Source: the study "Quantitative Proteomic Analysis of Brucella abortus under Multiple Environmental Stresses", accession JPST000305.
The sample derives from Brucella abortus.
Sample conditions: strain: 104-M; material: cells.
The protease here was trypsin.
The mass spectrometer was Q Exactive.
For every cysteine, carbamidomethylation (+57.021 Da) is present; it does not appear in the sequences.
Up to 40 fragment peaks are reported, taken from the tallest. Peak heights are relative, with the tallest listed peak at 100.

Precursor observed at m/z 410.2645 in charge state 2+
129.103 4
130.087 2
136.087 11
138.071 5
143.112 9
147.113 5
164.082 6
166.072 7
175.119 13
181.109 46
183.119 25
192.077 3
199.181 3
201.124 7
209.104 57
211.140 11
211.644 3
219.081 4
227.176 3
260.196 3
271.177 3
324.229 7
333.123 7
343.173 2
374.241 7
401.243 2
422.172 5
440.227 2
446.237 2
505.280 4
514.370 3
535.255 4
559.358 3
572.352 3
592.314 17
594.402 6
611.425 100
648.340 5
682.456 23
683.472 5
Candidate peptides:
#1 HAPLILR, probability 98%
Formula: C38H66N12O8 | Precursor mass error: +2.2 ppm | Explained intensity: 61% | Bonds covered: 4 of 6 | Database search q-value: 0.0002 | Source protein: D-amino acid dehydrogenase (dadA, Q579E2) | Location: 72-78 | Protein's organism: Brucella abortus | Neutral mass: 818.514 Da | Order not fixed by the main ion series: none
Annotated peaks: y1+ = 175.119 | y4+ = 514.370 | y5+ = 611.425 | y6+ = 682.456 | b2+ = 209.104 | y2-NH3+ = 271.177 | y5-NH3+ = 594.402 | a2+ = 181.109 | int(LI-CO) = 199.181 | int(LI) = 227.176 | int(PLI) = 324.229